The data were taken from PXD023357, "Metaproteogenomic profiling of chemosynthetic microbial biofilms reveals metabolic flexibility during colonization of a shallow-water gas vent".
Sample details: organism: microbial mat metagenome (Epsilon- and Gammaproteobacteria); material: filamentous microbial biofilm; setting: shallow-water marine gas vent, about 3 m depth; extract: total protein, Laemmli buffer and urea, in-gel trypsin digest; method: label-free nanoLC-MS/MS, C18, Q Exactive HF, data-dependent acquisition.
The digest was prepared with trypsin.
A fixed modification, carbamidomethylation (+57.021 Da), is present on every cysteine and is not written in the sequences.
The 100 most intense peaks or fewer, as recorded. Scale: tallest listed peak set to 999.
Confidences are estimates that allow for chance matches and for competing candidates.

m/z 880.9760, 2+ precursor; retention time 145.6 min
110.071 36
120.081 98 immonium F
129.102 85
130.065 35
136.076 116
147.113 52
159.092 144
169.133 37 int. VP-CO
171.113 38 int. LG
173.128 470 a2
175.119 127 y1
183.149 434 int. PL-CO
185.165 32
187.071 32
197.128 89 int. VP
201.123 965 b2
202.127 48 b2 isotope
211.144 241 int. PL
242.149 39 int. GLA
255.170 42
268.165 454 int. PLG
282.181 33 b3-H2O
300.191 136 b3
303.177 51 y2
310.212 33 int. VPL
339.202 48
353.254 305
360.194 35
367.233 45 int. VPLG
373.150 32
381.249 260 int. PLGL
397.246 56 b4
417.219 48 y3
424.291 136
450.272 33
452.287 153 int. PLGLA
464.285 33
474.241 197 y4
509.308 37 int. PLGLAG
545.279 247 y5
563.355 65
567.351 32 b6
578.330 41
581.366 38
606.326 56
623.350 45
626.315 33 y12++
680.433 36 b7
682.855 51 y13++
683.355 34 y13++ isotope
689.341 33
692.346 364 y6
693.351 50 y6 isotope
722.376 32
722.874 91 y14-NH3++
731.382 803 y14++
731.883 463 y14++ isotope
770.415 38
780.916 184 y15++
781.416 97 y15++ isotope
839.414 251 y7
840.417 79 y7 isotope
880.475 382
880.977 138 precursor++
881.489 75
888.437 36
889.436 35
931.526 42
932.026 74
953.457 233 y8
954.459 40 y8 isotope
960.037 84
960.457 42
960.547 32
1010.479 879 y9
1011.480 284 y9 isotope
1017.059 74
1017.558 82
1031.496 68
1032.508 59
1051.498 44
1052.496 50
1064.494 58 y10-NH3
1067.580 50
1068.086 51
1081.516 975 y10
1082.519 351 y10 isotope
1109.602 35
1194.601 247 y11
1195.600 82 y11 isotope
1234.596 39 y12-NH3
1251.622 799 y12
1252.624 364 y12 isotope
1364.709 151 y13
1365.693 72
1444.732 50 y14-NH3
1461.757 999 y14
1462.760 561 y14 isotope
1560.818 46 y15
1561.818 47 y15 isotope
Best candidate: TVVPLGLAGNFFAGNQR (confidence 99%)
Formula: C80H125N23O22
Calculated monoisotopic mass: 1759.9370 Da
Precursor error: +0.3 ppm
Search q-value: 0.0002
Measured neutral mass: 1759.937 Da